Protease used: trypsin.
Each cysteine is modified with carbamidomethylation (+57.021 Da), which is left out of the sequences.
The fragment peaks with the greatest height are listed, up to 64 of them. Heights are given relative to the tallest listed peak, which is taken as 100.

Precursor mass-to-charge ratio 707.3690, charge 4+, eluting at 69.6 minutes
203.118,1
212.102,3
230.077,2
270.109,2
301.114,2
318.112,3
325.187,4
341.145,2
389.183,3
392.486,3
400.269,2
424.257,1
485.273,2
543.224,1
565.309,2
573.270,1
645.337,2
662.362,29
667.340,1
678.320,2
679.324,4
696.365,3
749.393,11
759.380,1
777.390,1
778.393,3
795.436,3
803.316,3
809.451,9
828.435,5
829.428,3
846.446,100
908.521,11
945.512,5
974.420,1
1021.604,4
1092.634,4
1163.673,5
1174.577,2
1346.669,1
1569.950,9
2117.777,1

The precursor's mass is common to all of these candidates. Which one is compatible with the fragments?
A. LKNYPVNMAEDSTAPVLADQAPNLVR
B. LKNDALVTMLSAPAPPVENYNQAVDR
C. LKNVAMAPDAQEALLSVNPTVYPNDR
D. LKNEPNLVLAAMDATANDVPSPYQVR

Answer: D, LKNEPNLVLAAMDATANDVPSPYQVR. Totals of matched b and y ions: 0 for A, 0 for B, 1 for C and 14 for D.

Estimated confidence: 99%
Interpreted peaks: 212.102 [internal PN] | 230.077 [internal ND] | 301.114 [internal AND] | 318.112 [internal AMD] | 325.187 [internal PNL] | 341.145 [internal NEP] | 389.183 [internal PYQ] | 424.257 [internal PNLV] | 485.273 [b4+] | 565.309 [y4+] | 573.270 [internal PSPYQ] | 645.337 [y5-NH3+] | 662.362 [y5+] | 696.365 [b6+] | 749.393 [y6+] | 809.451 [b7+] | 828.435 [y7-H2O+] | 846.446 [y7+] | 908.521 [b8+] | 945.512 [y8+] | 1021.604 [b9+] | 1092.634 [b10+] | 1163.673 [b11+] | 1174.577 [y10+] | 1346.669 [y12+]